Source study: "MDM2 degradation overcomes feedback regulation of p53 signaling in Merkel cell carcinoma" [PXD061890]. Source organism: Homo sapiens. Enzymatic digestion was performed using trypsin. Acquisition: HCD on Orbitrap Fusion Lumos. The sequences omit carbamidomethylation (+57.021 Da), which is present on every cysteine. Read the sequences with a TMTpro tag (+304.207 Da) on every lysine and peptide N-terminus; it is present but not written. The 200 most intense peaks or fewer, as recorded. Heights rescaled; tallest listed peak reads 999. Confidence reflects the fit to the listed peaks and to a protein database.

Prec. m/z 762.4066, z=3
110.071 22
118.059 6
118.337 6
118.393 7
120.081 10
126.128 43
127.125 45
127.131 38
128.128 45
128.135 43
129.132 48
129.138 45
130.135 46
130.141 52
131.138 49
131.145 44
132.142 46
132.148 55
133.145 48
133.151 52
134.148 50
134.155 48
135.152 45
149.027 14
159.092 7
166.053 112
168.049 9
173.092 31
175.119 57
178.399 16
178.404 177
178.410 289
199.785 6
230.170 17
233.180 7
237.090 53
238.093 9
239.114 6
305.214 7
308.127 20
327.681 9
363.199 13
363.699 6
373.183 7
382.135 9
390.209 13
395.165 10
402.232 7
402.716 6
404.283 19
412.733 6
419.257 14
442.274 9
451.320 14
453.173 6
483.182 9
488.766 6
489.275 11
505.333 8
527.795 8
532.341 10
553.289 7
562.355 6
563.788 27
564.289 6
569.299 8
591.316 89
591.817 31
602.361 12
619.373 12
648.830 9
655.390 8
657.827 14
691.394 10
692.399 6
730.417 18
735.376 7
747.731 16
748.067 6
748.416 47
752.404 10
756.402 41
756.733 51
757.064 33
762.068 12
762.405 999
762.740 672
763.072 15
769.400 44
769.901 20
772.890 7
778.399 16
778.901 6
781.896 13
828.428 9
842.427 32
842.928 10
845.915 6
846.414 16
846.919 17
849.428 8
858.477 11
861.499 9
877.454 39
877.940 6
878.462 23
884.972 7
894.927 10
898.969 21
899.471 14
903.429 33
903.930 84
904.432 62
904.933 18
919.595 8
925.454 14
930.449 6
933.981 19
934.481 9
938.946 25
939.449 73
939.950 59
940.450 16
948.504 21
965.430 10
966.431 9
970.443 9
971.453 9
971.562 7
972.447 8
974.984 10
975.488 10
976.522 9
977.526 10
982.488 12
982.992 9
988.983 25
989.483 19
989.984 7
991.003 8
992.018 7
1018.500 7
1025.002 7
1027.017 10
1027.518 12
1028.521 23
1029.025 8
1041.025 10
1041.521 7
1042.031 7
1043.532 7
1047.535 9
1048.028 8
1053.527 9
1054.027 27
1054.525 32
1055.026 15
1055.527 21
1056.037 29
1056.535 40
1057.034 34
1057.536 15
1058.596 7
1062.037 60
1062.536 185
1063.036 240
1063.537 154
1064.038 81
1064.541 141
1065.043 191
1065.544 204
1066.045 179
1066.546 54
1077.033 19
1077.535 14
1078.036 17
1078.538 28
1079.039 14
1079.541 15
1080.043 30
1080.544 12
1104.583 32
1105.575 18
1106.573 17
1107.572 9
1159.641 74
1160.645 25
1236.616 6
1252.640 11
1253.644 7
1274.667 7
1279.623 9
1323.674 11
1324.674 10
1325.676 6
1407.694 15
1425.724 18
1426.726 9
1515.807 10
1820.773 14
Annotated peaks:
reporter 126.128
reporter 127.125
reporter 127.131
reporter 128.128
reporter 128.135
reporter 129.132
reporter 129.138
reporter 130.135
reporter 130.141
reporter 131.138
reporter 131.145
reporter 132.142
reporter 132.148
reporter 133.145
reporter 133.151
reporter 134.148
reporter 134.155
reporter 135.152
y1 175.119
intact tag 305.214
y3-NH3 373.183
y3 390.209
b1 419.257
y4 489.275
b2 532.341
y5 602.361
b3 619.373
y11++ 648.830
y6 730.417
b4 748.416
parent-H2O+++ 756.402
parent-H2O+++ iso1 756.733
parent-H2O+++ iso2 757.064
parent+++ 762.405
parent+++ iso1 762.740
parent+++ iso2 763.072
y13++ 769.400
y13++ iso1 769.901
y7 858.477
b5 861.499
y16++ 933.981
y16++ iso1 934.481
y8 971.562
y9 1058.596
y10 1159.641
y10 iso1 1160.645
y11-NH3 1279.623
y12-NH3 1407.694
Best match: NLSELQDTSLQQLVSQR with a sodium ion in place of a proton (+21.982 Da); the site is not settled - highly likely, 90%
From protein: Deoxynucleotidyltransferase terminal-interacting protein 2 (DNTTIP2, Q5QJE6)